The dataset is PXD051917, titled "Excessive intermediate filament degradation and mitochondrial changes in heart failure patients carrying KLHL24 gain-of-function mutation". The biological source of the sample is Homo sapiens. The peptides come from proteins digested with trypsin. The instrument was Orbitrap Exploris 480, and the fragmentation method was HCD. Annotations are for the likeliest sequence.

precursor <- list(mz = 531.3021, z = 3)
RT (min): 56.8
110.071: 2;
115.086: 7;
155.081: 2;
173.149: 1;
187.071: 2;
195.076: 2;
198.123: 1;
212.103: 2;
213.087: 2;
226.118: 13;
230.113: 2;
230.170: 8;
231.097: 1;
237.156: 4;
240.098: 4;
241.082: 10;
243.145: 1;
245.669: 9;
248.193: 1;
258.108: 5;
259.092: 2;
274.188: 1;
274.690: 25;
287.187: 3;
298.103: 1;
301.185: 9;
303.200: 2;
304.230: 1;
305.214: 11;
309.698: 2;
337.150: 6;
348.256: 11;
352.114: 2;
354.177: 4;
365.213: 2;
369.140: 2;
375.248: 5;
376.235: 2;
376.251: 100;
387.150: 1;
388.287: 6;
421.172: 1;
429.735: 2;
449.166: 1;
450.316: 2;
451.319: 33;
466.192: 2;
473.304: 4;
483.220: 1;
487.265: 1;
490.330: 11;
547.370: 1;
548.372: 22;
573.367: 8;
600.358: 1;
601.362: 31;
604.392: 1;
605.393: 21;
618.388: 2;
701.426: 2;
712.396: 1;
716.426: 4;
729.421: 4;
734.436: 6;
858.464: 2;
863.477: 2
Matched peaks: int. GP at 155.081, int. EG at 187.071, int. PQ-CO at 198.123, int. PQ at 226.118, int. QE-CO at 230.113, int. EE-CO at 231.097, int. QE-H2O at 240.098, int. EE-H2O at 241.082, int. QE at 258.108, int. EE at 259.092, y2++ at 274.690, y3++ at 303.200, cleaved tag at 305.214, a1 at 348.256, int. PQQ at 354.177, int. QEE-H2O at 369.140, b1 at 376.251, int. QEE at 387.150, y1 at 451.319, b2 at 473.304, int. PQQE at 483.220, y6-H2O++ at 487.265, y2 at 548.372, a3 at 573.367, b3 at 601.362, y3 at 605.393, a4 at 701.426, b4-NH3 at 712.396, y4-H2O at 716.426, b4 at 729.421, y4 at 734.436, b5 at 858.464, y5 at 863.477
Top candidate: (tmtpro)-APQQEEGPK(tmtpro)
Match confidence: 99%
Modified residues: a TMTpro tag on the N-terminus and a TMTpro tag on K9
Elemental formula: C57[13C]14H116N14[15N]4O22
Precursor mass error: -1.1 ppm
Matched intensity: 76%
Bonds covered: 8 of 8
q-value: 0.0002
Protein: General transcription factor IIF subunit 1 (GTF2F1, P35269)
Location: 291-299
Species: Homo sapiens